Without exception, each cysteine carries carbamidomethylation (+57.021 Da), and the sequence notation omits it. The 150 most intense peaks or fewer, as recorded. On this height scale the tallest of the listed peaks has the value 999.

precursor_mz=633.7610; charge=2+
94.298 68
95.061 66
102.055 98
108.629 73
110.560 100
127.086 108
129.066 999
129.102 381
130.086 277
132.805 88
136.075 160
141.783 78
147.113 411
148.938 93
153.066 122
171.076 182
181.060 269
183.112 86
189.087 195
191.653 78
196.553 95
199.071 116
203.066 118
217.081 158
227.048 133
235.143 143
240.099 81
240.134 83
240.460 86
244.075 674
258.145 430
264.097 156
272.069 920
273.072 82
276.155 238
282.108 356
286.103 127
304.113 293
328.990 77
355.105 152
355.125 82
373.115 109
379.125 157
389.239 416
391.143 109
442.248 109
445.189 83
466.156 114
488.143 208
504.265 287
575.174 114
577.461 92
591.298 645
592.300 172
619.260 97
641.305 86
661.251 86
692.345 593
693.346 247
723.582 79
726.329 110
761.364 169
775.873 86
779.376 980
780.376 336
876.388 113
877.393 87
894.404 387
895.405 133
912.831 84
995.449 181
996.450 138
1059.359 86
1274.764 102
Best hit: (pyro)-QCTDSTSDLEK (99%)
Modifications: cyclisation to pyroglutamate on the N-terminus
Precursor error: -0.6 ppm
Share of listed intensity explained: 68%
Backbone bonds with an ion: 9 of 10
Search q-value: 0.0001
Precursor neutral mass: 1265.507 Da
Order not fixed by the main ion series: Q1-C2
Fragment assignments:
147.113 → y1+
276.155 → y2+
389.239 → y3+
504.265 → y4+
591.298 → y5+
692.345 → y6+
779.376 → y7+
894.404 → y8+
995.449 → y9+
272.069 → b2+
373.115 → b3+
488.143 → b4+
575.174 → b5+
129.102 → y1-H2O+
130.086 → y1-NH3+
258.145 → y2-H2O+
761.364 → y7-H2O+
876.388 → y8-H2O+
355.105 → b3-H2O+
244.075 → a2+
171.076 → internal-ST-H2O
189.087 → internal-ST
199.071 → internal-TD-H2O
203.066 → internal-DS
217.081 → internal-TD
286.103 → internal-TDS-H2O
304.113 → internal-TDS
391.143 → internal-DSTS
445.189 → internal-SDLE
102.055 → Imm-E
273.072 → b2+ isotope
592.300 → y5+ isotope
693.346 → y6+ isotope
780.376 → y7+ isotope
877.393 → y8-H2O+ isotope
895.405 → y8+ isotope
996.450 → y9+ isotope

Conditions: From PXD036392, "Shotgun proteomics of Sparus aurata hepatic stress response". organism=Sparus aurata. Sample details: material: liver; trial: net handling; time: 45 days. The digest was prepared with trypsin. Measured on Q Exactive.